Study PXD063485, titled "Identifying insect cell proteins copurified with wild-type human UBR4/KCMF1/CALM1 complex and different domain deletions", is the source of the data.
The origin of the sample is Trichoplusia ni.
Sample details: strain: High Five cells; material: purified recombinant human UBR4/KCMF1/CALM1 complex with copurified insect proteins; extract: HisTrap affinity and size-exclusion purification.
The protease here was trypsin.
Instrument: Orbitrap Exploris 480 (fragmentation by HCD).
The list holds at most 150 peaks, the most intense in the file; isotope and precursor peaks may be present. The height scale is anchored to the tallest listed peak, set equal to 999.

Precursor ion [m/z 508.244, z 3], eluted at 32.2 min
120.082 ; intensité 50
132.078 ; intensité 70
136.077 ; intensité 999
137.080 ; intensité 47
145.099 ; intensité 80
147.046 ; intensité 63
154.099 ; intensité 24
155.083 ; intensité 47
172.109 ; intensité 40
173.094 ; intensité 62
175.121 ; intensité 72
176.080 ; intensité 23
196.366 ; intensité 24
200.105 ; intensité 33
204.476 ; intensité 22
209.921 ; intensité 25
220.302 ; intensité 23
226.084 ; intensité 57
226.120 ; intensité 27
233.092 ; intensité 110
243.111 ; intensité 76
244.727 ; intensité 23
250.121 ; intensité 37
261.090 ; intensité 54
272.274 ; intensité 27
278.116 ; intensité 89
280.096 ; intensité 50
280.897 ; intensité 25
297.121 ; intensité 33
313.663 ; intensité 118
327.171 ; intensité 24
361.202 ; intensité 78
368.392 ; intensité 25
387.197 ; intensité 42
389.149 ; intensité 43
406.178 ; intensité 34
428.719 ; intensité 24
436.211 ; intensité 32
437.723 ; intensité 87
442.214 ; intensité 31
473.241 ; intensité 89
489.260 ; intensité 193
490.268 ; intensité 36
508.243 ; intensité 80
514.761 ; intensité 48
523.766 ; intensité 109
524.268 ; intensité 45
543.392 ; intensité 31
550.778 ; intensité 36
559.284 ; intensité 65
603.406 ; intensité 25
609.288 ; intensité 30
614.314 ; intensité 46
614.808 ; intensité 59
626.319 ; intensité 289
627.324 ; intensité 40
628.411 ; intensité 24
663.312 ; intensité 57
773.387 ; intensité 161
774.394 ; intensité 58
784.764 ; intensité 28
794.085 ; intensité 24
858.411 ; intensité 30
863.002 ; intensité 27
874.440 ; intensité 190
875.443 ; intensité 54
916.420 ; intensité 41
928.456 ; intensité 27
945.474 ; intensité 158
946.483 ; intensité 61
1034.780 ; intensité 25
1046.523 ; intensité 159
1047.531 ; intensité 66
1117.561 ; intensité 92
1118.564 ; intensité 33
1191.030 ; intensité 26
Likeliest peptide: YNQATATFHQWR (0.99)
Formula: C69H95N21O19 | Matched intensity: 77% | Cleavages seen: 10 of 11 | Species: Trichoplusia ni | Measured neutral mass: 1521.710 Da
Peak identities: 120.082 = imm(F), 136.077 = imm(Y), 137.080 = imm(Y) iso1, 145.099 = internal-AT-CO, 155.083 = internal-AT-H2O, 172.109 = internal-QA-CO, 173.094 = internal-AT, 175.121 = y1, 200.105 = internal-QA, 243.111 = internal-NQ, 250.121 = a2, 261.090 = b2-NH3, 278.116 = b2, 313.663 = y4^2, 361.202 = y2, 387.197 = y5^2, 389.149 = b3-NH3, 406.178 = b3, 428.719 = y6-H2O^2, 437.723 = y6^2, 473.241 = y7^2, 489.260 = y3, 490.268 = y3 iso1, 514.761 = y8-H2O^2, 523.766 = y8^2, 524.268 = y8^2 iso1, 559.284 = y9^2, 609.288 = y4-NH3, 614.314 = y10-H2O^2, 626.319 = y4, 627.324 = y4 iso1, 773.387 = y5, 774.394 = y5 iso1, 874.440 = y6, 875.443 = y6 iso1, 928.456 = y7-NH3, 945.474 = y7, 946.483 = y7 iso1, 1046.523 = y8, 1047.531 = y8 iso1, 1117.561 = y9, 1118.564 = y9 iso1